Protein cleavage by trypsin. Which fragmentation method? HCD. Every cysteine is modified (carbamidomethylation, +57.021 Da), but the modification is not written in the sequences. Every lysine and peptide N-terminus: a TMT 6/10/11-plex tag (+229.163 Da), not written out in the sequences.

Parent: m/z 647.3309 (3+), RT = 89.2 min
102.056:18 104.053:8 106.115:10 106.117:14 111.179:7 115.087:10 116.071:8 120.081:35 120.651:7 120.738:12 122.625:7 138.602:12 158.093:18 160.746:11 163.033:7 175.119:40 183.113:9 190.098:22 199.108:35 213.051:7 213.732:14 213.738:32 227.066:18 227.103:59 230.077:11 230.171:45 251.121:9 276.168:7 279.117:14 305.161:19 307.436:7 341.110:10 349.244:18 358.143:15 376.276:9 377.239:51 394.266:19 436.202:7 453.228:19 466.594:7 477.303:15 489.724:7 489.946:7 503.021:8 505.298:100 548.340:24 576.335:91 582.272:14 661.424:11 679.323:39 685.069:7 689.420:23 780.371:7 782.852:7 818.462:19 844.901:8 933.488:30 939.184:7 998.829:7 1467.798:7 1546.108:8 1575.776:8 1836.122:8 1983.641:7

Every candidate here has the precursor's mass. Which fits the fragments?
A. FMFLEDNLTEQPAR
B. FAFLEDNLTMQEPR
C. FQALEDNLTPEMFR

C. Per candidate, the matched b and y ions number 2 for A, 2 for B and 11 for C.

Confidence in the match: 99%
Peak identities: 175.119 = y1+ +R; 453.228 = y3+ +MF; 582.272 = y4+ +E; 679.323 = y5+ +P; 780.371 = y6+ +T; 377.239 = b1+ +F; 505.298 = b2+ +Q; 576.335 = b3+ +A; 689.420 = b4+ +L; 818.462 = b5+ +E; 933.488 = b6+ +D; 158.093 = y1-NH3+; 305.161 = y2-NH3+; 436.202 = y3-NH3+; 349.244 = a1+; 477.303 = a2+; 548.340 = a3+; 661.424 = a4+; 199.108 = int TP; 227.103 = int PE; 230.077 = int DN; 251.121 = int MF-CO; 279.117 = int MF; 358.143 = int PEM; 102.056 = imm. E; 104.053 = imm. M; 120.081 = imm. F; 230.171 = cleaved tag